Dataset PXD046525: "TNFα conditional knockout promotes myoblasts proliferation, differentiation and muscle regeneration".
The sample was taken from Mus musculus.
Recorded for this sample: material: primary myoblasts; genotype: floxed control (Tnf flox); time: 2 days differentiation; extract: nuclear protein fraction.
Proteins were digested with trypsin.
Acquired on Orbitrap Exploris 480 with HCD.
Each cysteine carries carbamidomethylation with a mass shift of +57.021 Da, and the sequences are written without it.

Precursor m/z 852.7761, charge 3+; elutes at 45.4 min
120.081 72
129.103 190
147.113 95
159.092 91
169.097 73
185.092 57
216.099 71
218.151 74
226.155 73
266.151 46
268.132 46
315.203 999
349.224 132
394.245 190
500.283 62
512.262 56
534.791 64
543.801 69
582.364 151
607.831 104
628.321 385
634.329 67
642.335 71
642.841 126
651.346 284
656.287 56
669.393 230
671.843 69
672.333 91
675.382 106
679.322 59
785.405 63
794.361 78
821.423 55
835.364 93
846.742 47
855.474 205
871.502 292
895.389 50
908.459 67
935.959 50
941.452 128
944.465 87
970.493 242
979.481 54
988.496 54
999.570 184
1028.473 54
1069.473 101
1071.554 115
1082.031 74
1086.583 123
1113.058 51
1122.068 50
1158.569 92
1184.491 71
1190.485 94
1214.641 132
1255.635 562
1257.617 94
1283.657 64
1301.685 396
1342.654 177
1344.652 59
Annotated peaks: 147.11 -> y1 +K; 218.15 -> y2 +A; 315.20 -> y3 +P; 582.36 -> y6 +PAV; 669.39 -> y7 +S; 855.47 -> y8 +W; 970.49 -> y9 +N(deam); 1071.55 -> y10 +T; 1158.57 -> y11 +S; 1255.64 -> y12 +P; 628.32 -> y12^2; 1342.65 -> y13 +S; 671.84 -> y13^2; 1082.03 -> y21^2; 226.16 -> b2 +KP; 394.25 -> b4 +PA; 675.38 -> b7 +PPS; 871.50 -> b9 +PV; 999.57 -> b10 +Q; 500.28 -> b10^2; 1086.58 -> b11 +S; 543.80 -> b11^2; 1214.64 -> b12 +Q; 607.83 -> b12^2; 1301.69 -> b13 +S; 651.35 -> b13^2; 944.47 -> b18^2; 129.10 -> y1-H2O; 534.79 -> b11-H2O^2; 1283.66 -> b13-H2O; 642.34 -> b13-H2O^2; 642.84 -> b13-NH3^2; 785.41 -> b16-NH3^2; 935.96 -> b18-NH3^2; 979.48 -> b19-NH3^2; 1113.06 -> b22-NH3^2; 169.10 -> internal-PA; 185.09 -> internal-PS; 216.10 -> internal-QS; 266.15 -> internal-PPA; 159.09 -> Imm-W
ID: KPPAPPSPVQSQSPSTN(deam)WSPAVPAK (confident, 99%)
Elemental formula: C115H178N30O36; Intensity explained: 80%; Bond coverage: 17 of 24; Source protein: Serine/arginine repetitive matrix protein 1 (Srrm1, Q52KI8); Position in protein: 804-828; Protein's organism: Mus musculus; Neutral mass: 2555.306 Da